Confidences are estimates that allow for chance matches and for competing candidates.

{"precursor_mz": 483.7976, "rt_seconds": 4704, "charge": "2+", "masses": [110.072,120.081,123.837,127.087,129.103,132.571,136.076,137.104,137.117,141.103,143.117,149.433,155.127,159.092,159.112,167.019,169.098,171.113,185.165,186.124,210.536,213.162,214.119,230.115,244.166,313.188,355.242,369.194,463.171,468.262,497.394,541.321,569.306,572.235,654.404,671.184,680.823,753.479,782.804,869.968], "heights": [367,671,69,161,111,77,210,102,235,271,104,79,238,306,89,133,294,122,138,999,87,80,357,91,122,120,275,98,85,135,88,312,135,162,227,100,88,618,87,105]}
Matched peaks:
- 155.127: y1 +K(+8.01)
- 355.242: y3 +SI
- 541.321: y4 +W
- 654.404: y5 +I
- 753.479: y6 +V
- 214.119: b2 +NV
- 313.188: b3 +V
- 137.117: y1-H2O
- 186.124: a2
- 159.092: Imm-W
Sequence: NVVIWSIK(+8.01)
Estimated probability: 0.99
PTMs: a heavy SILAC label on K8
Theoretical neutral mass: 965.5790 Da
Precursor mass error: +1.8 ppm
Share of listed intensity explained: 45%
Bonds covered: 5 of 7
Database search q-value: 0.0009
Protein's organism: Homo sapiens
Order taken from the database: N1-V2, S6-I7

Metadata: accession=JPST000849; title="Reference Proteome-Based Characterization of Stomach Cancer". The sample comes from Homo sapiens. Gastric cancer cell lysates mixed with a heavy SILAC-labelled reference proteome, digested, peptides fractionated, and fractions analysed by LC-MS/MS on a Q Exactive. Sample conditions: strain: SNU-1; material: cells; health: stomach cancer; fraction: fraction 7. The enzyme used for digestion was trypsin. The measurements used Q Exactive as the mass spectrometer and HCD for fragmentation.